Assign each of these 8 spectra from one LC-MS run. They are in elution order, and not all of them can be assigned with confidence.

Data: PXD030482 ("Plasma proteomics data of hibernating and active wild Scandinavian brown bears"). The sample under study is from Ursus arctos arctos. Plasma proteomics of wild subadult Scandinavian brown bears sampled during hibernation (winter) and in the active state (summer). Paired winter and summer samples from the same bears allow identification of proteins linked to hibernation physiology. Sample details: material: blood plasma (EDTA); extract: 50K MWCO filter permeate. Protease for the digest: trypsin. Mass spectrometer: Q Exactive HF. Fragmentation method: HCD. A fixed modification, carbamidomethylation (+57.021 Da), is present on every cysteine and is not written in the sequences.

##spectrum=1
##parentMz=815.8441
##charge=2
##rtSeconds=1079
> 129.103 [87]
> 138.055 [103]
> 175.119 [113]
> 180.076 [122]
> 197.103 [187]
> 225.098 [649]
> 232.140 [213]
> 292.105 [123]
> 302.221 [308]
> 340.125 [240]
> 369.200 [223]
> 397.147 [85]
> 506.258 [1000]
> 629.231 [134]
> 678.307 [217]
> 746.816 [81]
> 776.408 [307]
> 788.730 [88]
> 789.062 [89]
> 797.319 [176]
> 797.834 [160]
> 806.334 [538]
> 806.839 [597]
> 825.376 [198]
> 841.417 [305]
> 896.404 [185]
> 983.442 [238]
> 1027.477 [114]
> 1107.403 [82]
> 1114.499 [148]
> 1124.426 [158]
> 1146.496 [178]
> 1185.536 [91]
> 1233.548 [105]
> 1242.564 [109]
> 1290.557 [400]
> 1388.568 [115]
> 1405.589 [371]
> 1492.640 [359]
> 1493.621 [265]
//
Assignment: HSDGSYSAFGDHHGR selected as M+1 0.99
Chemical formula: C68H92N24O24
Measured neutral mass: 1629.674 Da (M+1 peak)
Matched peaks: 175.119: y1 | 197.103: a2 | 225.098: b2 | 232.140: y2 | 340.125: b3 | 369.200: y3 | 397.147: b4 | 506.258: y4 | 629.231: b6-H2O | 678.307: y6 | 746.816: y14^2 | 806.334: prec-H2O^2 | 806.839: prec-NH3^2 | 825.376: y7 | 896.404: y8 | 983.442: y9 | 1124.426: b11 | 1146.496: y10 | 1233.548: y11 | 1290.557: y12 | 1388.568: y13-NH3 | 1405.589: y13

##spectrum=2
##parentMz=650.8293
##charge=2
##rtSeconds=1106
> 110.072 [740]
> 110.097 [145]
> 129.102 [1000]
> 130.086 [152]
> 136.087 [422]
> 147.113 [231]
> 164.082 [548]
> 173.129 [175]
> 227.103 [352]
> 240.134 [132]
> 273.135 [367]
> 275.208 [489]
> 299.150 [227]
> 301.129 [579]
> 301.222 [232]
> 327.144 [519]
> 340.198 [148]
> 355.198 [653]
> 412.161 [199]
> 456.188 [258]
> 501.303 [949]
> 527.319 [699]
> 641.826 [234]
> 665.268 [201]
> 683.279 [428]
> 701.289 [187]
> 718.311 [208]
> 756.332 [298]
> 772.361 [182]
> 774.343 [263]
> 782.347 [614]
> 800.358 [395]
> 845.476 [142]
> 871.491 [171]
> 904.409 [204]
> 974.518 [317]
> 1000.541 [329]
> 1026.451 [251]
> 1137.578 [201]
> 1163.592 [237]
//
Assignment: (+26)-HYEGSTVPEKK 0.85
Measured neutral mass: 1299.644 Da
Matched peaks: 110.072: Imm-H | 129.102: y1-H2O | 130.086: y1-NH3 | 136.087: a1 | 147.113: y1 | 164.082: b1 | 227.103: int PE | 275.208: y2 | 299.150: a2 | 327.144: b2 | 355.198: int PEK | 456.188: b3 | 501.303: y4 | 641.826: prec-H2O^2 | 683.279: b6-H2O | 701.289: b6 | 772.361: a7 | 782.347: b7-H2O | 800.358: b7 | 845.476: y8 | 974.518: y9 | 1026.451: b9 | 1137.578: y10

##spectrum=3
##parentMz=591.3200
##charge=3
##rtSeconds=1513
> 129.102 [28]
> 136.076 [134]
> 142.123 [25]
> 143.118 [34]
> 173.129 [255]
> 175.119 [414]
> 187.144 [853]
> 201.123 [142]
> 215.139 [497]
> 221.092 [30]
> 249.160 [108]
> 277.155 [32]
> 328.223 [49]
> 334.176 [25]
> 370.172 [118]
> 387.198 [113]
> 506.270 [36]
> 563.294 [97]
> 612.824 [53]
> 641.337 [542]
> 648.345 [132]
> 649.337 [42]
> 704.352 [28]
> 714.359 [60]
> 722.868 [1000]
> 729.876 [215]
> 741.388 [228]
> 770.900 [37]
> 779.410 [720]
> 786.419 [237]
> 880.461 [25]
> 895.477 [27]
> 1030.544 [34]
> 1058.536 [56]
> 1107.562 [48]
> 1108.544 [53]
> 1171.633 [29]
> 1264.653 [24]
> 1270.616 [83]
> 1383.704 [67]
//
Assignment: TVIYGLNNRPSGIPDR 0.35 or TVIYGNLNRPSGIPDR 0.05
The order of two neighbouring residues is in doubt.
Measured neutral mass: 1770.938 Da
Matched peaks, taking the likeliest candidate: 136.076: Imm-Y | 173.129: a2 | 175.119: y1 | 201.123: b2 | 334.176: int IYG | 370.172: y3-NH3 | 387.198: y3 | 506.270: y9^2 | 563.294: y10^2 | 648.345: y12^2 | 729.876: y13^2 | 741.388: y7 | 786.419: y14^2 | 880.461: y8-NH3 | 1107.562: y10-H2O | 1108.544: y10-NH3

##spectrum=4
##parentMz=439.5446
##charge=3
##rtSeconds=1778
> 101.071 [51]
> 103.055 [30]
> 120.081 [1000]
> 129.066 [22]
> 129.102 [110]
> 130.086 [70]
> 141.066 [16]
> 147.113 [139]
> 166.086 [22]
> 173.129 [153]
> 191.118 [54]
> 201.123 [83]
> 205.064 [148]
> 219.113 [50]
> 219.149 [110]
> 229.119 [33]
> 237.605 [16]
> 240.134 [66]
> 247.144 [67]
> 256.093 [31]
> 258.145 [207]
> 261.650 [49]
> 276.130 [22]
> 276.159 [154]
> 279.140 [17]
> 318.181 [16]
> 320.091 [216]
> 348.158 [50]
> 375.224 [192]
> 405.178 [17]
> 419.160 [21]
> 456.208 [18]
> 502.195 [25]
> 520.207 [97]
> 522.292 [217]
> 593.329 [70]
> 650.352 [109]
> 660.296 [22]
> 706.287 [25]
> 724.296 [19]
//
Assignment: no confident match
Measured neutral mass: 1315.612 Da

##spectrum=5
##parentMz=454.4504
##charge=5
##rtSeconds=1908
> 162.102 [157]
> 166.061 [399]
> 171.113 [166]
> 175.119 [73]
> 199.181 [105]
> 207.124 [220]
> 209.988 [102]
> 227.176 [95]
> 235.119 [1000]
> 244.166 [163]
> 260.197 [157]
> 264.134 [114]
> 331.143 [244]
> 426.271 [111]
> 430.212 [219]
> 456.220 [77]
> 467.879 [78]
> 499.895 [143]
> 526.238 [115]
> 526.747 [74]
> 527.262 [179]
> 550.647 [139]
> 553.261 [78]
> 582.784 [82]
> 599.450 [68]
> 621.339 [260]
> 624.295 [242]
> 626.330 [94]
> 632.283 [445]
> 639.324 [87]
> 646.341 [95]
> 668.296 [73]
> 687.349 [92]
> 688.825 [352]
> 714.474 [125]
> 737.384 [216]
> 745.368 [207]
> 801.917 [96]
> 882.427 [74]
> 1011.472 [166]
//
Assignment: AVPHPDSRPDTIEHDLLLLK selected as M+2 0.90
Chemical formula: C101H164N28O31
Source protein: Complement factor D (CFD, A0A452QMJ5)
Measured neutral mass: 2267.216 Da (M+2 peak)
Matched peaks: 171.113: b2 | 260.197: y2 | 426.271: y7^2 | 550.647: y14^3 | 599.450: y5 | 621.339: y16^3 | 714.474: y6 | 882.427: b16-NH3^2

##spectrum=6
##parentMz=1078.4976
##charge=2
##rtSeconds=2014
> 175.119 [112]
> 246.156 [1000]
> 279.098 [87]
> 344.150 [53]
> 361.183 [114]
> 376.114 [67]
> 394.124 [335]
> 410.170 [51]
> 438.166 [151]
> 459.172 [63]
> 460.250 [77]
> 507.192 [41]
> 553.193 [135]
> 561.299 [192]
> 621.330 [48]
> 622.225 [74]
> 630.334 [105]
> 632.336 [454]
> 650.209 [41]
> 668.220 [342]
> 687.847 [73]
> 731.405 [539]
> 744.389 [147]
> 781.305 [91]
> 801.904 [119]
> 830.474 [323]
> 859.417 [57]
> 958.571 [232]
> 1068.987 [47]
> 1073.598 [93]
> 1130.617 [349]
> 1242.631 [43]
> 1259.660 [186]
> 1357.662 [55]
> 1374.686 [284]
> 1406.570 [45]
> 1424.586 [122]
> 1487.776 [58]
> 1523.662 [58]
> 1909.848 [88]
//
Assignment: unknown
Measured neutral mass: 2154.981 Da

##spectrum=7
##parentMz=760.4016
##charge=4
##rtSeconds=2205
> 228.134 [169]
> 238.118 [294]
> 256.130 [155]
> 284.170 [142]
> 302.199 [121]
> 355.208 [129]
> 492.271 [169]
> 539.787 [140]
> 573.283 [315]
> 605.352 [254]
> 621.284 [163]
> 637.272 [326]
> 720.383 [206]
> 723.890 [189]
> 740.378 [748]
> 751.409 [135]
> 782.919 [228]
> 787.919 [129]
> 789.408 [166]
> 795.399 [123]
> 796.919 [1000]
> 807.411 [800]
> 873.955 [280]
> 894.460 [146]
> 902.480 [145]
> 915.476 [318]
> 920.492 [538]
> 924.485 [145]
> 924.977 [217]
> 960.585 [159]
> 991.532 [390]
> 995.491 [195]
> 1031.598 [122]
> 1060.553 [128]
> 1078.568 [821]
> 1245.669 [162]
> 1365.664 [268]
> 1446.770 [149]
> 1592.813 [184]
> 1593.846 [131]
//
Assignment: KVADALTTAAGHLDDLPGTLSALSDLHAHK 0.40
Measured neutral mass: 3037.577 Da
Matched peaks: 238.118: int PGT-H2O | 256.130: int PGT | 284.170: y2 | 355.208: y3 | 492.271: y4 | 539.787: y10^2 | 605.352: y5 | 720.383: y6 | 723.890: y14^2 | 740.378: b15^2 | 787.919: b16-H2O^2 | 789.408: y7-H2O | 796.919: b16^2 | 807.411: y7 | 873.955: b18^2 | 902.480: y8-H2O | 915.476: b19-H2O^2 | 920.492: y8 | 924.485: b19^2 | 991.532: y9 | 1060.553: y10-H2O | 1078.568: y10 | 1446.770: y14 | 1592.813: b16

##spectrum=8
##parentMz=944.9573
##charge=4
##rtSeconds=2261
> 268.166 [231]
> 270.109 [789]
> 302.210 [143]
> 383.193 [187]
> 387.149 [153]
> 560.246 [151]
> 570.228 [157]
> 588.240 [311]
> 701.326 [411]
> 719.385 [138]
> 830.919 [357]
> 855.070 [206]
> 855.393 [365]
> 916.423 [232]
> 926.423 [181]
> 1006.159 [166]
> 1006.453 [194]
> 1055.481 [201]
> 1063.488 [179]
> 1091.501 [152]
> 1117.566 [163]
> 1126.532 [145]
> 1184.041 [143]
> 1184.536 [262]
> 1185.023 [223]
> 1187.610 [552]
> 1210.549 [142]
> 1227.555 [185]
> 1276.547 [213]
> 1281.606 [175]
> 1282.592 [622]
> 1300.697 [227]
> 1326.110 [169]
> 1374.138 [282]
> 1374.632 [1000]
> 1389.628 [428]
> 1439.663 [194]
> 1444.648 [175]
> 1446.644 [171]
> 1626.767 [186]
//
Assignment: LLQEEFPGIPSPVDAAVECHRGECQDEGVLFFK selected as M+3 0.35 or LLQEEFPGIPSPVDAAVECHRGECQ(deam)DEGVLFFK selected as M+2 0.25
A deamidated peptide is hard to tell from a heavier isotope of the unmodified one.
Measured neutral mass: 3775.800 Da (M+3 peak)
Matched peaks, taking the likeliest candidate: 855.070: y22^3 | 916.423: y24^3 | 1055.481: y17^2 | 1126.532: y19^2 | 1184.041: y20^2 | 1184.536: y20^2+i | 1374.138: y24^2 | 1374.632: y24^2+i